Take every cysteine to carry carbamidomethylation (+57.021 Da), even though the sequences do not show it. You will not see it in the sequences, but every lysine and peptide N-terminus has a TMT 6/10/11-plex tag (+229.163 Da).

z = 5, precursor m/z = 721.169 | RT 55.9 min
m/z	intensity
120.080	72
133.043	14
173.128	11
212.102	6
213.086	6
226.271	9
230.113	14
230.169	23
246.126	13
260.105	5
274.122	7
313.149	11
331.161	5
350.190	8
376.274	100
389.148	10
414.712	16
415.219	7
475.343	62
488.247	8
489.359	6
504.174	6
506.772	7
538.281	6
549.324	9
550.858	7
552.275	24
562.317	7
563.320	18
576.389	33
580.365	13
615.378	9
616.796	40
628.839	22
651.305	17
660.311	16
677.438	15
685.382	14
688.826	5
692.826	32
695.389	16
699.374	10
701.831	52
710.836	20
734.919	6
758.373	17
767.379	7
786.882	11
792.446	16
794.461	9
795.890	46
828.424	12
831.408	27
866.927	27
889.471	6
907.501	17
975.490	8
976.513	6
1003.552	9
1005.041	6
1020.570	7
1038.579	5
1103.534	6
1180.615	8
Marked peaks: 120.080 immonium F | 133.043 immonium C(cam) | 212.102 internal TQ-H2O | 230.113 internal TQ | 230.169 whole tag | 246.126 internal CL-CO | 260.105 internal VC | 274.122 internal CL | 313.149 internal TQT-H2O | 331.161 internal TQT | 350.190 b4^2+ | 376.274 y1 | 389.148 internal CLD | 414.712 b5^2+ | 475.343 y2 | 488.247 b6^2+ | 504.174 internal CLDD | 552.275 b7^2+ | 562.317 b3 | 576.389 y3 | 616.796 b8^2+ | 651.305 b9-H2O^2+ | 660.311 b9^2+ | 677.438 y4 | 699.374 b4 | 701.831 b10-H2O^2+ | 710.836 b10^2+ | 758.373 b11-H2O^2+ | 767.379 b11^2+ | 786.882 b12-H2O^2+ | 795.890 b12^2+ | 828.424 b5 | 831.408 b13^2+ | 866.927 b14^2+ | 889.471 y6-H2O | 975.490 b6 | 1003.552 y7-NH3 | 1020.570 y7 | 1103.534 b7 | 1180.615 y8
Top candidate: GQFHEFQESTIGAAFLTQTVCLDDTTVK
Estimated confidence: 99%
Close rivals: none
Modified residues: only the fixed ones
Molecular formula: C154[13C]8H251N37[15N]2O51S
Cleavages seen: 18 of 27
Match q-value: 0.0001
From protein: Ras-related protein Rab-5A (RAB5A, P20339)
Protein positions: 43-70
Measured neutral mass: 3600.809 Da
Order not shown by the fragments: G1-F3, F15-V20, L22-D24

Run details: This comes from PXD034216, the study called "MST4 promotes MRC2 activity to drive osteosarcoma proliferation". Material from Homo sapiens was analysed. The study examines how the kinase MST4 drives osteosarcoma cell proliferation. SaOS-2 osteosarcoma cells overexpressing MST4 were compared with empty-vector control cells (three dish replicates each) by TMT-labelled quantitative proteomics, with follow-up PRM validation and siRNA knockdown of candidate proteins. The sample: strain: SaOS-2; material: osteosarcoma cells; tmt mix: MST4 overexpression and empty vector control, three replicates each. Digest: trypsin. For these measurements the instrument was Orbitrap Fusion and fragmentation was done by HCD.